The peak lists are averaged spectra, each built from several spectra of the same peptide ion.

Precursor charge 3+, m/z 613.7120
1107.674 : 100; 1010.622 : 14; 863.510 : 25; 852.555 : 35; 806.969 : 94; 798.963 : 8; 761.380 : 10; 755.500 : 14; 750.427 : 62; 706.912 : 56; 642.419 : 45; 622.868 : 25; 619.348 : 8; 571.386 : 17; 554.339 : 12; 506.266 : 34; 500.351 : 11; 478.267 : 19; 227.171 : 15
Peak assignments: y4 500.35; y5 571.39; y6 642.42; y7 755.50; y8 852.56; y10 1010.62; y11 1107.67; y11++ 554.34; y12++ 622.87; y14++ 706.91; y15++ 750.43; y16++ 806.97; y17++ 863.51; b2 227.17
Suggested sequence: LLLSPAHPSAPIAAVLLR [99%]
Calculated monoisotopic mass: 1838.1142 Da
Backbone bonds with an ion: 12 of 17

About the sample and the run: This sample is of Zea mays origin. Precursors were fragmented using CID.